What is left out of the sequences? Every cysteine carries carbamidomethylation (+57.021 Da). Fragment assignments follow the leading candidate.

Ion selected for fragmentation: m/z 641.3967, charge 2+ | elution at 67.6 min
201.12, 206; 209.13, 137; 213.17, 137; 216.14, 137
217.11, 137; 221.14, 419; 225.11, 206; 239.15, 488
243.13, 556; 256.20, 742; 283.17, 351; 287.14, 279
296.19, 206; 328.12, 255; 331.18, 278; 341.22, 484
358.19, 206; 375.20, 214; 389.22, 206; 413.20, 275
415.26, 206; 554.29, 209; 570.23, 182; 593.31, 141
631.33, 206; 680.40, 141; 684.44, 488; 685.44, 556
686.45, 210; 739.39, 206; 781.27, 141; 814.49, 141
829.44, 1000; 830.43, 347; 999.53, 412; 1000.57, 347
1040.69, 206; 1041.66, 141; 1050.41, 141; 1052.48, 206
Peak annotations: none made
Candidate: no reliable match
Measured neutral mass: 1280.779 Da

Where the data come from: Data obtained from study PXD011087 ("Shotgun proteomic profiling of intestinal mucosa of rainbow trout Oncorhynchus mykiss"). This one is from Oncorhynchus mykiss. Posterior intestinal mucosa scraped, pooled from 3 fish, lysed in urea/thiourea/CHAPS buffer, FASP digestion with trypsin/Lys-C, iRT peptides spiked; microflow C18 LC on TripleTOF 5600+, information-dependent acquisition (Top-40) for library, SWATH for quantification. Experimental condition: material: posterior intestinal mucosa; treatment: Yersinia ruckeri biotype 1 (CSF007-82) bath exposure; time: 3 days post exposure; extract: FASP tryptic digest. Proteolysis: trypsin. Instrument for these spectra: TripleTOF 5600.